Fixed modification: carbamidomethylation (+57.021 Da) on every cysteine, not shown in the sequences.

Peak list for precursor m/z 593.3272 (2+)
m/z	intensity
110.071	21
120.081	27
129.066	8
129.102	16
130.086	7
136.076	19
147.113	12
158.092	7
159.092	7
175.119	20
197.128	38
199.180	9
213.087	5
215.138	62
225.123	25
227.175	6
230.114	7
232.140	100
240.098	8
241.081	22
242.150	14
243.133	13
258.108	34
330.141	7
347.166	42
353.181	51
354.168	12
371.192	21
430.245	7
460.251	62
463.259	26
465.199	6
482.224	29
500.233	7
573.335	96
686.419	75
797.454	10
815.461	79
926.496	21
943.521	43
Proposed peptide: ELQELLIDGR
How sure: confident, 99%
PTMs: none | Molecular formula: C51H88N14O18 | Precursor mass error: -0.2 ppm | Intensity explained: 82% | Neutral mass: 1184.640 Da
Ion assignments:
110.071	21	?
120.081	27	?
129.066	8	?
129.102	16	?
130.086	7	?
136.076	19	?
147.113	12	?
158.092	7	y1-NH3
159.092	7	?
175.119	20	y1
197.128	38	?
199.180	9	internal LL-CO
213.087	5	?
215.138	62	a2
225.123	25	b2-H2O
227.175	6	internal LL
230.114	7	internal QE-CO
232.140	100	y2
240.098	8	internal QE-H2O
241.081	22	?
242.150	14	internal LQ
243.133	13	b2
258.108	34	internal QE
330.141	7	y3-NH3
347.166	42	y3
353.181	51	b3-H2O
354.168	12	b3-NH3
371.192	21	b3
430.245	7	?
460.251	62	y4
463.259	26	y8-H2O++
465.199	6	?
482.224	29	b4-H2O
500.233	7	b4
573.335	96	y5
686.419	75	y6
797.454	10	y7-H2O
815.461	79	y7
926.496	21	y8-NH3
943.521	43	y8

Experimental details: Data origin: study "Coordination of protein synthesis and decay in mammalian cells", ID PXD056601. Organism(s): Mus musculus. Proteins were proteolysed with trypsin. The spectra come from Orbitrap Exploris 480, and fragmentation was by HCD.